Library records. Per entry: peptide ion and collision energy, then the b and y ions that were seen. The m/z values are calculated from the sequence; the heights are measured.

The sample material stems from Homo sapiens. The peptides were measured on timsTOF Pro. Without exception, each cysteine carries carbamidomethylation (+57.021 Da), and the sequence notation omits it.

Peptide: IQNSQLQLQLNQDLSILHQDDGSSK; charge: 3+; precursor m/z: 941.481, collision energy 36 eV
242.150 47 b2
356.193 77 b3
378.198 26 y4
437.188 92 y8++
443.225 37 b4
493.225 41 y5
571.283 100 b5
608.252 46 y6
650.331 62 y12++
684.367 58 b6
736.311 74 y7
771.873 25 y14++
812.426 33 b7
828.895 39 y15++
873.370 38 y8
885.437 59 y16++
925.510 41 b8
949.466 34 y17++
986.454 28 y9
1006.008 96 y18++
1053.569 13 b9
1070.037 55 y19++
1099.538 12 y10
1126.579 48 y20++
1166.653 31 b10
1186.570 5 y11
1190.609 62 y21++
1234.125 46 y22++
1291.146 98 y23++
1299.654 14 y12
1408.754 19 b12

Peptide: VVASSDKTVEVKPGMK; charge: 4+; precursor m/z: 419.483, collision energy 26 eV
335.175 29 y3
432.228 94 y4
558.826 100 y10++
560.323 52 y5
659.855 53 y12++
699.385 13 b14++
703.371 88 y13++
738.890 76 y14++
788.424 78 y15++
788.433 55 y7
887.502 93 y8
988.550 29 y9

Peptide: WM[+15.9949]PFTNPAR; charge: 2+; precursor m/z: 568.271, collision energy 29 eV
334.122 29 b2
343.209 51 y3
457.252 15 y4
558.299 100 y5
705.368 66 y6
802.421 52 y7

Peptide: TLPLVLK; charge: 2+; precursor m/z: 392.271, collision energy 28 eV
260.197 47 y2
359.265 24 y3
472.349 26 y4
569.402 100 y5
682.486 64 y6

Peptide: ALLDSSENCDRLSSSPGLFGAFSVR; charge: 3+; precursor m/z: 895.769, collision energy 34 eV
274.187 23 y2
298.213 26 b3
361.219 50 y3
392.211 42 y7++
413.239 35 b4
500.271 31 b5
508.288 37 y4
525.790 34 y10++
569.306 40 y11++
636.346 67 y6
656.338 30 y13++
687.820 49 b12++
712.880 49 y14++
731.336 100 b13++
783.415 36 y7
818.368 42 b15++
848.444 37 y16++
895.405 57 b17++
951.947 30 b18++
985.481 12 y18++
1025.481 39 b19++
1050.573 4 y10
1093.518 40 y20++
1137.034 27 y21++
1137.605 25 y11
1194.548 41 y22++
1224.637 22 y12
1251.090 24 y23++
1374.632 26 b12

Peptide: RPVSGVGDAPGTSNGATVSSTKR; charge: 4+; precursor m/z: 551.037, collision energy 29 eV
254.161 63 b2
353.230 100 b3
497.283 59 b5
547.783 20 b12++
578.326 41 y5
653.373 44 b7
677.394 39 y6
681.852 62 y14++
768.400 89 b8
778.442 90 y7
839.437 20 b9
849.479 20 y8
906.500 83 y9
1265.644 11 y13

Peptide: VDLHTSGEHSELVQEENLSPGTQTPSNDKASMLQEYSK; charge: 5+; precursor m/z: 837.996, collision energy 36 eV
397.208 9 y3
526.251 26 y4
532.244 94 b10++
596.765 57 b11++
653.307 89 b12++
653.325 61 b6
654.309 42 y5
702.841 28 b13++
766.871 58 b14++
767.393 65 y6
799.380 88 y14++
831.392 55 b15++
839.389 78 b8
849.904 28 y15++
895.913 79 b16++
913.933 36 y16++
952.935 98 b17++
992.968 87 y18++
1041.494 100 y19++
1063.480 39 b10
1085.010 35 y20++
1305.607 40 b12
1404.675 39 b13
1497.722 49 y27++

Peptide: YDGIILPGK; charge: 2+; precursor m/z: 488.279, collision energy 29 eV
279.098 24 b2
301.187 100 y3
336.119 66 b3
414.271 37 y4
449.203 27 b4
527.355 17 y5
640.439 13 y6
697.461 24 y7
812.488 27 y8

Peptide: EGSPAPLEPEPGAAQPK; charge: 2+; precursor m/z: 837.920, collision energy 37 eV
371.156 100 b4
372.224 54 y3
442.193 84 b5
652.330 74 b7
668.373 64 y7
781.373 57 b8
894.468 40 y9
1007.468 70 b10
1023.511 62 y10
1104.521 48 b11
1233.647 42 y12
1304.684 31 y13
1431.675 25 b15